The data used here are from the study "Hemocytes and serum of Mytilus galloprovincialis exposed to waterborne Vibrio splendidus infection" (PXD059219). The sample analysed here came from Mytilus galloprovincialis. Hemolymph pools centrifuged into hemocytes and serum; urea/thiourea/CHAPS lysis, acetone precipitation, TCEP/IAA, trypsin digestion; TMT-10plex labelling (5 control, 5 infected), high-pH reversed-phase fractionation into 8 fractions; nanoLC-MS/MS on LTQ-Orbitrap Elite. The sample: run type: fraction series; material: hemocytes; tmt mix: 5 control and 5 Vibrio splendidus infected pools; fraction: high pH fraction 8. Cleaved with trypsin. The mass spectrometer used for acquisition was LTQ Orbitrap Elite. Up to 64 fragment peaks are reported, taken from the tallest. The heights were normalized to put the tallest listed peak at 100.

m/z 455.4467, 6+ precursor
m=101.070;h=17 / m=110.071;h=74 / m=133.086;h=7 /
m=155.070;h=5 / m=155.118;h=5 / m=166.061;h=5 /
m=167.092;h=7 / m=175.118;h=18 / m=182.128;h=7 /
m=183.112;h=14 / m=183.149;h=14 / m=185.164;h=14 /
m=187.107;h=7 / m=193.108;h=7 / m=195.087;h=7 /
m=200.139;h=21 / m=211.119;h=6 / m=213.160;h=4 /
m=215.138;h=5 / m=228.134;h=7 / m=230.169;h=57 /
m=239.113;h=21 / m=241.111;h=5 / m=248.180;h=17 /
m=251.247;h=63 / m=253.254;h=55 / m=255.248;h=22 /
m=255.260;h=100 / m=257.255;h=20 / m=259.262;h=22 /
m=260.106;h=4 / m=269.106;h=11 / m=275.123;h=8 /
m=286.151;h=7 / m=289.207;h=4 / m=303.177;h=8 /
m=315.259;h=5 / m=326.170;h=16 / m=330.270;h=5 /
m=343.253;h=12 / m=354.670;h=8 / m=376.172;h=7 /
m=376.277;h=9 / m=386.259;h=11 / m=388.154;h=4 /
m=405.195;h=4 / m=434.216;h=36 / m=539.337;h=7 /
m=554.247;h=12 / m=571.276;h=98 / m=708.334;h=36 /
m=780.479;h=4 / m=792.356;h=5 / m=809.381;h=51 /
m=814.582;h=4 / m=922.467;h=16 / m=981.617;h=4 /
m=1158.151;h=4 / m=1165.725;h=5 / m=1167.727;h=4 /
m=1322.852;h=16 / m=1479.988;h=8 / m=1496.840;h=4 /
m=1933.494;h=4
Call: (+229.16)-IK(+229.16)PK(+229.16)PIDVQVITHHMQR
ID confidence: high, 99%
Explained intensity: 46% | Bond coverage: 9 of 16 | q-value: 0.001 | Order not shown by the fragments: K2-D7, V8-V10
Annotation:
m/z 571.276: y4
m/z 110.071: immonium H
m/z 230.169: whole tag
m/z 809.381: y6
m/z 708.334: y5
m/z 434.216: y3
m/z 175.118: y1
m/z 101.070: immonium Q
m/z 326.170: internal-PID
m/z 922.467: y7
m/z 343.253: b1
m/z 554.247: y4-NH3
m/z 1479.988: b7
m/z 303.177: y2
m/z 354.670: y5^2
m/z 286.151: y2-NH3
m/z 376.172: internal-THH
m/z 792.356: y6-NH3
m/z 315.259: a1
m/z 405.195: y6^2
m/z 780.479: internal-PK(+229.16)PID